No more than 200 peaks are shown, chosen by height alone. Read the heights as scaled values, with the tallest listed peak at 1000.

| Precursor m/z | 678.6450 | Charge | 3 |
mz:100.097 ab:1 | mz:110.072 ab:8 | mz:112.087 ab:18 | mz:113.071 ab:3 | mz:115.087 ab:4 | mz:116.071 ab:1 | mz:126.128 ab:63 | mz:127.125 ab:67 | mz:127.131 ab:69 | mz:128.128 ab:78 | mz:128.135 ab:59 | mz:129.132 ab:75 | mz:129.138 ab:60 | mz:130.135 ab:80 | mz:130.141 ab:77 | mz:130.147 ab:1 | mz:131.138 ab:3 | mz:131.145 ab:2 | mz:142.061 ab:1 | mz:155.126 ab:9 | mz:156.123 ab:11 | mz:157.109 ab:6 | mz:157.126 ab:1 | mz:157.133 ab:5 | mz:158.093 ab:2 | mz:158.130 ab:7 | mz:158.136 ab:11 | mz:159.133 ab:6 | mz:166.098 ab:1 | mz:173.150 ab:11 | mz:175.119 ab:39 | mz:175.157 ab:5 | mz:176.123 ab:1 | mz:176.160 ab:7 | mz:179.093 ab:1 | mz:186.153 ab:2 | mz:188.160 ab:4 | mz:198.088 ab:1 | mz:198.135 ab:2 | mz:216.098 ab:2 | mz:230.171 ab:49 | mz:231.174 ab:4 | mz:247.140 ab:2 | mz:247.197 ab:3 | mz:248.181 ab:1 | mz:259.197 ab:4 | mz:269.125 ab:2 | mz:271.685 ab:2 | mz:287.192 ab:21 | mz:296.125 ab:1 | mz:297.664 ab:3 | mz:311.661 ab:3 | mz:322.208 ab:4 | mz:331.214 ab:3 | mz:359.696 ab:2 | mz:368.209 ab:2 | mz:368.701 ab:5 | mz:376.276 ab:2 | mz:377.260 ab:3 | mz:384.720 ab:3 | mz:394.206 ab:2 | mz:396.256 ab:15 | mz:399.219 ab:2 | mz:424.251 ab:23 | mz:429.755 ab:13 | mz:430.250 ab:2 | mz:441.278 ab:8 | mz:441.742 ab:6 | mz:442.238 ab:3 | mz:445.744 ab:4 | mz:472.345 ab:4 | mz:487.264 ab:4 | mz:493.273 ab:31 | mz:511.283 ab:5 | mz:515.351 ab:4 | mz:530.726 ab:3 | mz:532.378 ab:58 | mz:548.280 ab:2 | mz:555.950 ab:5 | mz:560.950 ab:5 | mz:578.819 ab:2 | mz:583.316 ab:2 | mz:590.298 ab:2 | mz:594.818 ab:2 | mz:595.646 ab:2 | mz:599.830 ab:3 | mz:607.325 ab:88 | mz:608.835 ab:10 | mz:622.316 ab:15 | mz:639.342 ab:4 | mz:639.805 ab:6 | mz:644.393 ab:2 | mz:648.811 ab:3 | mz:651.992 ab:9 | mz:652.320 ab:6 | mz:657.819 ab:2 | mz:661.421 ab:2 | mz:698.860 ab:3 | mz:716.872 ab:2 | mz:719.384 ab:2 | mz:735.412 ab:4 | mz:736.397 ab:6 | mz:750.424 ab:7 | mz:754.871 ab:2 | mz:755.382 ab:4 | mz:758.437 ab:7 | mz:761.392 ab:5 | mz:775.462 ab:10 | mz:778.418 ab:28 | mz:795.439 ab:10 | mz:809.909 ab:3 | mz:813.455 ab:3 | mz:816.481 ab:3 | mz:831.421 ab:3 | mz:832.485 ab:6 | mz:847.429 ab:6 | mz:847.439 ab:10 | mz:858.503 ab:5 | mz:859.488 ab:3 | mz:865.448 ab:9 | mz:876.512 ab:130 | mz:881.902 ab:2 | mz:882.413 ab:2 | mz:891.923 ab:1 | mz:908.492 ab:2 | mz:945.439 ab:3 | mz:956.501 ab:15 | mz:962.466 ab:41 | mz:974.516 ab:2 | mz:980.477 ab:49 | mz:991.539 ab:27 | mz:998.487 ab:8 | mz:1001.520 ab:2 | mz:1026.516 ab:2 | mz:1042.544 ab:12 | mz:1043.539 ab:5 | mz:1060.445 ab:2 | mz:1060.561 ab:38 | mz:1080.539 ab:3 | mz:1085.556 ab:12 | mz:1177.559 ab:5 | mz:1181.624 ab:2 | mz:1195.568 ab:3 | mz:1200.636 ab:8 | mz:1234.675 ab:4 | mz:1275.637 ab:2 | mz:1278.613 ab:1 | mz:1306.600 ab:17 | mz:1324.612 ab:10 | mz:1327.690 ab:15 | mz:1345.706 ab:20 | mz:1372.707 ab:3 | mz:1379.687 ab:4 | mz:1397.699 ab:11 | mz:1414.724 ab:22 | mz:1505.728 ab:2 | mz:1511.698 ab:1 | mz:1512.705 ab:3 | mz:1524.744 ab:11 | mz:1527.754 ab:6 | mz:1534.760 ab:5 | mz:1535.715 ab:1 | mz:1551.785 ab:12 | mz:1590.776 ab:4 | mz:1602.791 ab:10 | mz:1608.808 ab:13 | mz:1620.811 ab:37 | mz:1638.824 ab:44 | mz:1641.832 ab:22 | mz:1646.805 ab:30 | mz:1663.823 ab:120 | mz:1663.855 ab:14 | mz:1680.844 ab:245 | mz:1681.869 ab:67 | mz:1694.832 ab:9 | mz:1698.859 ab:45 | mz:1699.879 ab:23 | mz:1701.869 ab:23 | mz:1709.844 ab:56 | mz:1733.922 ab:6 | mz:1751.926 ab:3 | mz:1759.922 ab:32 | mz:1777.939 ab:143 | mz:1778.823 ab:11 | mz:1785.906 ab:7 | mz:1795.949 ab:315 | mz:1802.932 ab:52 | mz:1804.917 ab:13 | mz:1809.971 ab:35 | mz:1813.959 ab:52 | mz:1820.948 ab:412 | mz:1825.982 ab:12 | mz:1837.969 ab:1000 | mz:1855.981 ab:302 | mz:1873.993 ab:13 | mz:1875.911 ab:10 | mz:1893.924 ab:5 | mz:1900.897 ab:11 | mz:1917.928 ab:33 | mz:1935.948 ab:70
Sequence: [+229.1629]-GHS[+79.9663]ERS[+79.9663]DTNEK[+229.1629]R
Assignment confidence: high
Lower-ranked matches: [+229.1629]-GHS[+79.9663]ERSDT[+79.9663]NEK[+229.1629]R (very low)
The site of the modification is ambiguous.
Modified residues: a TMT 6/10/11-plex tag on the N-terminus, phosphorylation on S3, phosphorylation on S6 and a TMT 6/10/11-plex tag on K11
Error: -0.1 ppm
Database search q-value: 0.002
Protein match: NK-tumor recognition protein (NKTR, P30414)
Order not shown by the fragments: S3-E4, R5-S6
Labelled peaks for the first candidate:
* 876.512 = y5
* 130.135 = tag reporter
* 128.128 = tag reporter
* 130.141 = tag reporter
* 129.132 = tag reporter
* 127.131 = tag reporter
* 127.125 = tag reporter
* 126.128 = tag reporter
* 129.138 = tag reporter
* 128.135 = tag reporter
* 532.378 = y2
* 230.171 = tag ion
* 175.119 = y1
* 1060.561 = y7-H3PO4
* 493.273 = b3-H3PO4
* 778.418 = b5-H3PO4
* 991.539 = y6
* 424.251 = b2
* 287.192 = b1
* 1345.706 = y9-H3PO4
* 112.087 = imm. R-NH3
* 396.256 = a2
* 622.316 = b4-H3PO4
* 429.755 = y5-H2O^2+
* 608.835 = y8-H3PO4^2+
* 775.462 = y4
* 110.072 = imm. H
* 758.437 = y4-NH3
* 157.109 = y1-H2O
* 858.503 = y5-H2O
* 259.197 = a1
* 322.208 = y3-H2O^2+
* 487.264 = y6-H2O^2+
* 515.351 = y2-NH3
* 231.174 = tag ion 13C
* 311.661 = b4-H3PO4^2+
* 859.488 = y5-NH3
* 1512.705 = y10-H3PO4
* 131.138 = tag reporter
* 530.726 = b7-H3PO4^2+
* 331.214 = y3^2+
* 648.811 = y8-H2O^2+
* 158.093 = y1-NH3
* 131.145 = tag reporter
* 974.516 = y6-NH3
* 644.393 = y3-NH3
* 661.421 = y3
* 1060.445 = b7-H3PO4
* 430.250 = y5-NH3^2+
* 247.140 = b3-H3PO4^2+
* 657.819 = y8^2+
* 176.123 = y1 13C
* 130.147 = tag reporter

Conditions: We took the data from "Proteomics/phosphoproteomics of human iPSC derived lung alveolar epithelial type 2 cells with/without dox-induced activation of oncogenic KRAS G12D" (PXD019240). Species: Homo sapiens. Sample details: strain: iPSC line with NKX2-1 GFP and SFTPC tdTomato reporters; material: iPSC-derived alveolar epithelial type 2 cells; genotype: doxycycline-inducible KRAS G12D in AAVS1; extract: phosphopeptide enrichment; tmt mix: doxycycline vs vehicle. The sample was digested using trypsin. Mass spectrometer used: Q Exactive HF-X. Charge deconvolution was applied to those fragments whose charge was readable.